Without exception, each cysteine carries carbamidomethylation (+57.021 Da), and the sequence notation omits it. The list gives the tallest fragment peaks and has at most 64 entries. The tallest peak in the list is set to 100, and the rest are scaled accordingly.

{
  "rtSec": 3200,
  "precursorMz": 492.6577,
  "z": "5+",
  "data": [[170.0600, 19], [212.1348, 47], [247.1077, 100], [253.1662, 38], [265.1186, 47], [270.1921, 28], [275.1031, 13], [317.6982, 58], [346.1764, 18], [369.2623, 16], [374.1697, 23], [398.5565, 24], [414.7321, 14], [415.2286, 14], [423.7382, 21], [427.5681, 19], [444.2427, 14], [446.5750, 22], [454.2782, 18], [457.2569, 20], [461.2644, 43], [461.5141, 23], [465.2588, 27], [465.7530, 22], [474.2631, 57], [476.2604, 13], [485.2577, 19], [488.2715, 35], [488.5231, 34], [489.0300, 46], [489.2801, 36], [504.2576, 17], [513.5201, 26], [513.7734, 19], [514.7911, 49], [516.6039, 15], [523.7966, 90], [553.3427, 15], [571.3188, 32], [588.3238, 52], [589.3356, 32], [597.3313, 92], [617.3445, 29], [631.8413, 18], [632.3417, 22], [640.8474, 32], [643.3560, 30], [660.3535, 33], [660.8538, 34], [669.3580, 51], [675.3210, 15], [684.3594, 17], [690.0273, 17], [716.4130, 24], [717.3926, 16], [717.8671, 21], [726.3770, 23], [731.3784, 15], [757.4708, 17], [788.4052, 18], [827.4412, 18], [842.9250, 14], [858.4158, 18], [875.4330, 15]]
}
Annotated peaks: y4³⁺ 212.13; a2 265.12; int(LR) 270.19; b2-H2O 275.10; y4²⁺ 317.70; int(VLR) 369.26; b3-H2O 374.17; y9³⁺ 398.56; y6-H2O²⁺ 414.73; y6-NH3²⁺ 415.23; y6²⁺ 423.74; y10³⁺ 427.57; y11³⁺ 446.58; int(LRPS) 454.28; y3-NH3 461.26; y7-H2O²⁺ 465.26; y7-NH3²⁺ 465.75; y7²⁺ 474.26; int(RPSY) 504.26; y8-H2O²⁺ 514.79; y8²⁺ 523.80; y9-H2O²⁺ 588.32; y9²⁺ 597.33; y10-H2O²⁺ 631.84; y10-H2O²⁺ iso1 632.34; y10²⁺ 640.85; b5-H2O 643.36; y11-H2O²⁺ 660.35; y11-H2O²⁺ iso1 660.85; y11²⁺ 669.36; y17³⁺ 690.03; y12-NH3²⁺ 717.87; y12²⁺ 726.38; b7-H2O 827.44
Top candidate: EYVLRPSYNGSFVTPDRRFR
Confidence: 0.90
Runners-up: none found
Molecular formula: C111H167N33O31 | Theoretical neutral mass: 2458.2506 Da | Intensity explained: 60% | Source protein: E3 ubiquitin-protein ligase Topors (TOPORS, Q9NS56)

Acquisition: Sample from Homo sapiens. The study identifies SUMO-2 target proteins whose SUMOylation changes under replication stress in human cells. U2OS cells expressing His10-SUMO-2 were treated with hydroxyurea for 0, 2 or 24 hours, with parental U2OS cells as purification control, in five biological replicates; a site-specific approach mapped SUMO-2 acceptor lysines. Recorded for this sample: strain: U2OS; treatment: hydroxyurea; time: 2 h; extract: His10-SUMO-2 conjugate purification (denaturing). The enzyme used for digestion was trypsin. Fragmentation type: HCD.